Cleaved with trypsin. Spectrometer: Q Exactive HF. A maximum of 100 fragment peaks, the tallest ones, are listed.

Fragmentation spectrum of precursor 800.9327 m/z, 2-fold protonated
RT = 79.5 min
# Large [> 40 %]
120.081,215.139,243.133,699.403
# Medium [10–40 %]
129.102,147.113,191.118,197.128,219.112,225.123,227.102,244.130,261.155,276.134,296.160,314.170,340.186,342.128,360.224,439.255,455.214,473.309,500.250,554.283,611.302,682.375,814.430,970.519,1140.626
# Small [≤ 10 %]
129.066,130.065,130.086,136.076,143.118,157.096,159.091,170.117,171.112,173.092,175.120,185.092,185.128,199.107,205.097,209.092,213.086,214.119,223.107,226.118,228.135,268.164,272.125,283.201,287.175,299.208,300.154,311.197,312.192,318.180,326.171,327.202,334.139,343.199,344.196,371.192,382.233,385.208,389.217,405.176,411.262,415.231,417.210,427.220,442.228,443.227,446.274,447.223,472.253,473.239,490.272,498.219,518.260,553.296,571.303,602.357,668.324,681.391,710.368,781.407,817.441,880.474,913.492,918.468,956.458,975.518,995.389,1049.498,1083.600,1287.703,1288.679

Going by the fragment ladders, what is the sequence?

For precursor m/z 800.9327 and charge 2+: neutral mass 1599.851 Da.

y ions read from the C-terminal end; the starting point is water plus a proton (19.018):
y1 147.113: +128.095 = K
y2 261.155: +114.042 = N
y3 360.224: +99.069 = V
y4 473.309: +113.085 = L/I
y6 699.403: +226.094 = a gap that may be E + P (this step gives no order)
y7 814.430: +115.027 = D
y8 913.492: +99.062 = V
y9 970.519: +57.027 = G
y10 1083.600: +113.081 = L/I
y11 1140.626: +57.026 = G
y12 1287.703: +147.077 = F
How far from the last y ion to MH+? 313.16 = a gap of unknown composition

b ions read from the N-terminal end; the starting point is a proton (1.007):
b2 243.133: +242.126 = a gap that may be E + L/I, or K + N (this step gives no order)
b3 314.170: +71.037 = A
b5 518.260: +204.090 = a gap that may be F + G (this step gives no order)

These singly charged ions give only part of the sequence: (242.126 Da)AFGLGVD(226.094 Da)LVNK. Leu and Ile weigh the same, so both are written L.

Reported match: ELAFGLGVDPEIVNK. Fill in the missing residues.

242.126 = EL (calculated 242.127)
226.094 = PE (calculated 226.095)
Peptide mass: 1599.851 Da (calculated).

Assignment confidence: 99%
Assigned peaks: 147.11 -> y1; 261.16 -> y2; 360.22 -> y3; 473.31 -> y4; 699.40 -> y6; 814.43 -> y7; 913.49 -> y8; 970.52 -> y9; 1083.60 -> y10; 1140.63 -> y11; 1287.70 -> y12; 243.13 -> b2; 314.17 -> b3; 518.26 -> b5; 129.10 -> y1-H2O; 130.09 -> y1-NH3; 244.13 -> y2-NH3; 343.20 -> y3-NH3; 681.39 -> y6-H2O; 682.38 -> y6-NH3; 225.12 -> b2-H2O; 296.16 -> b3-H2O; 443.23 -> b4-H2O; 500.25 -> b5-H2O; 215.14 -> a2; 143.12 -> internal-GL-CO; 157.10 -> internal-GV; 171.11 -> internal-GL; 185.09 -> internal-DP-CO; 185.13 -> internal-LA; 191.12 -> internal-AF-CO; 199.11 -> internal-PE-CO; 205.10 -> internal-FG; 209.09 -> internal-PE-H2O; 213.09 -> internal-DP; 214.12 -> internal-VN; 219.11 -> internal-AF; 227.10 -> internal-PE; 228.14 -> internal-GLG; 272.13 -> internal-GVD; 276.13 -> internal-AFG; 318.18 -> internal-FGL; 327.20 -> internal-IVN; 340.19 -> internal-PEI; 342.13 -> internal-DPE; 385.21 -> internal-LGVD; 389.22 -> internal-LAFG; 439.26 -> internal-PEIV; 455.21 -> internal-DPEI; 553.30 -> internal-PEIVN; 120.08 -> immonium F